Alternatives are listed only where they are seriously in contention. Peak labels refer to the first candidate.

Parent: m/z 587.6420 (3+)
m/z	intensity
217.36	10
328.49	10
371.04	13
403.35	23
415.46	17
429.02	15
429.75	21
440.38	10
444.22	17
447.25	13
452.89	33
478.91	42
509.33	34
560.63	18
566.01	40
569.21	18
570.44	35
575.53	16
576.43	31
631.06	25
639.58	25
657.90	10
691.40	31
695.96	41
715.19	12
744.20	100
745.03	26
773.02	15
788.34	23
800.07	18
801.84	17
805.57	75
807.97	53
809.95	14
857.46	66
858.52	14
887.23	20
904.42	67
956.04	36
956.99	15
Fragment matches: b4 371.04, y7^2 403.35, y4 447.25, y8^2 452.89, b9^2 478.91, y9^2 509.33, y10^2 566.01, y5 576.43, y11^2 639.58, b12^2 657.90, y6 691.40, y12^2 695.96, b7 744.20, b7 M+1 745.03, y7-NH3 788.34, y7 805.57, b15^2 807.97, y14^2 809.95, b8 857.46, b8 M+1 858.52, y8 904.42
Sequence: AADIIM(ox)ILVNDETQAK
P(correct): 0.99
Other possibilities: n/a
Modified residues: oxidation on M6
Calculated mass: 1759.9026 Da
Mass error: +0.9 ppm
Intensity explained: 69%
Bonds covered: 11 of 15
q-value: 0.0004

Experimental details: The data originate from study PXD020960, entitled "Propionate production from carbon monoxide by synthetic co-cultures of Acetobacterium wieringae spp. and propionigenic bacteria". The study's record names Acetobacterium wieringae and Anaerotignum neopropionicum DSM 3847. The sample: strain: Acetobacterium wieringae strain JM + Anaerotignum neopropionicum DSM 3847; material: cell pellet; treatment: carbon monoxide with 20 mM acetate; medium: basal medium with 1 mM formate, 0.1 g/L yeast extract, 20 mM acetate, CO/N2/CO2 (50:30:20) headspace; time: day 4; extract: SDS lysate, in-gel trypsin digest; fraction: gel slice 2. Digestion enzyme: trypsin. Acquisition details: instrument LTQ Orbitrap, fragmentation CID. Low-resolution MS/MS; allow 0.5 m/z on fragment masses.